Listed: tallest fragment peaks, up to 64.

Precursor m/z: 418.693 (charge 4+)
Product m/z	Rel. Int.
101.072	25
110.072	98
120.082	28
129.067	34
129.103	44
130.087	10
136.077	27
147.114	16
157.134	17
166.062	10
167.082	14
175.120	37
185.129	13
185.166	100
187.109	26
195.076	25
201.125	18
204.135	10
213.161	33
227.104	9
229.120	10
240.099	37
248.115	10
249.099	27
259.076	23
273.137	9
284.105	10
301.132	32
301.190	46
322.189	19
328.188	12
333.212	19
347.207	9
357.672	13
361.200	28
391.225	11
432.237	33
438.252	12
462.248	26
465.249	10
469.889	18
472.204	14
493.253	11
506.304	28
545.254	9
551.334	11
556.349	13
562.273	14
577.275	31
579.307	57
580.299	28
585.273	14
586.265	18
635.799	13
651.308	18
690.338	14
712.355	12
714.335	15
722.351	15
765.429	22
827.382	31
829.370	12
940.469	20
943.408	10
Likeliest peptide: TYHVDINDHDWTR (firm, 99%)
PTMs: none
Elemental formula: C73H102N22O24
Matched intensity: 24%
Cleavages seen: 9 of 12
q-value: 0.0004
From protein: Semenogelin-2 (SEMG2, Q02383)
Residues: 68-80
Organism: Homo sapiens
Measured neutral mass: 1670.743 Da
Peptide ends: one end was not made by the enzyme
Labelled peaks: 110.072 Imm-H, 136.077 Imm-Y, 175.120 y1, 328.188 int. VDI, 357.672 y5^2, 462.248 y3, 465.249 int. HVDI, 469.889 y11^3, 472.204 y7^2, 577.275 y4, 586.265 y9^2, 635.799 y10^2, 714.335 y5, 829.370 y6, 943.408 y7

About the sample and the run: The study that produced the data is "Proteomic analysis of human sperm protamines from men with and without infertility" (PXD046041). Organism of origin: Homo sapiens. Recorded for this sample: material: sperm; extract: acid-extracted protamines, gel bands of protamine 1 and 2. Protease used: trypsin. Run on Orbitrap Fusion Lumos.